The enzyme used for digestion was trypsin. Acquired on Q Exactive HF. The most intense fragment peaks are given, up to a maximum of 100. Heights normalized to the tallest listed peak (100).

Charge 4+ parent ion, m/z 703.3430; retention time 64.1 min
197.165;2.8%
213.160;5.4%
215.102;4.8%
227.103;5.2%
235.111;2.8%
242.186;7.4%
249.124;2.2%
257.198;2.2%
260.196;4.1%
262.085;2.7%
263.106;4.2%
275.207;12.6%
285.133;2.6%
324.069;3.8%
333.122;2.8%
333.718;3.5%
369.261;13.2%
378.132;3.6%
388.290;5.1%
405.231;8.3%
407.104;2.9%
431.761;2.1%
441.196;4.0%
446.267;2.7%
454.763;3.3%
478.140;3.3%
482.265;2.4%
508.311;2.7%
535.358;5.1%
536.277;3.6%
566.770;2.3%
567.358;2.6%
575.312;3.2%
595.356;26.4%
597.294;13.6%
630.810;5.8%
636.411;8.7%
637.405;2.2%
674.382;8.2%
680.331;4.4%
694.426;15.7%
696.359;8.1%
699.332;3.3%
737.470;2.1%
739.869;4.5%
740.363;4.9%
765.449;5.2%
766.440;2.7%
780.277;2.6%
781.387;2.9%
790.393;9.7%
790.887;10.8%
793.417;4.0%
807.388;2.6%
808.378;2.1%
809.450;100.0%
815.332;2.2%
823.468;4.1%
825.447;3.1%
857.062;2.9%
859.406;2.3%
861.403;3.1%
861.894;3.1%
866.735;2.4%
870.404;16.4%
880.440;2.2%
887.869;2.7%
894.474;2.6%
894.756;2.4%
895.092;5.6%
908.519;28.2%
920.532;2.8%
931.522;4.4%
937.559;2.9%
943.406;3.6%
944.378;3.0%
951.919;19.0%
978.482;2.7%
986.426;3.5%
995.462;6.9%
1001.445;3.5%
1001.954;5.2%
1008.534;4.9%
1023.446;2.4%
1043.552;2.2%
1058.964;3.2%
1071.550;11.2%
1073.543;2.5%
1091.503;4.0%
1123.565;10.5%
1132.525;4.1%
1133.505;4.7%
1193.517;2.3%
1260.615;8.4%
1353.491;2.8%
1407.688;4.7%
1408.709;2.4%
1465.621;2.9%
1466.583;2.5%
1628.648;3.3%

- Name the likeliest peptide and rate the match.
  1. LVRPEVDVM[Dioxidation]C[Carbamidomethyl]TAFHDNEETFLKK - 90%

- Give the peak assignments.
  213.160 -> b(2)+; 215.102 -> VD internal; 227.103 -> PE internal; 235.111 -> VM[Dioxidation]-CO internal; 242.186 -> LK internal; 249.124 -> TF internal; 257.198 -> y(2)-H2O+; 262.085 -> C[Carbamidomethyl]T internal; 263.106 -> VM[Dioxidation] internal; 275.207 -> y(2)+; 285.133 -> FH internal; 324.069 -> M[Dioxidation]C[Carbamidomethyl] internal; 333.122 -> C[Carbamidomethyl]TA internal; 369.261 -> b(3)+; 378.132 -> DVM[Dioxidation] internal; 388.290 -> y(3)+; 405.231 -> b(7)++; 441.196 -> PEVD internal; 454.763 -> b(8)++; 535.358 -> y(4)+; 536.277 -> b(9)++; 567.358 -> a(5)+; 595.356 -> b(5)+; 630.810 -> y(10)++; 636.411 -> y(5)+; 694.426 -> b(6)+; 739.869 -> y(12)++; 765.449 -> y(6)+; 781.387 -> y(13)-H2O++; 790.393 -> y(13)++; 809.450 -> b(7)+; 861.403 -> y(14)-H2O++; 861.894 -> y(14)-NH3++; 866.735 -> y(21)+++; 870.404 -> y(14)++; 908.519 -> b(8)+; 943.406 -> y(15)-NH3++; 951.919 -> y(15)++; 1001.445 -> y(16)++; 1001.954 -> y(16)++ iso1; 1008.534 -> y(8)+; 1023.446 -> b(17)++; 1043.552 -> a(9)+; 1058.964 -> y(17)++; 1071.550 -> b(9)+; 1123.565 -> y(9)+; 1260.615 -> y(10)+; 1407.688 -> y(11)+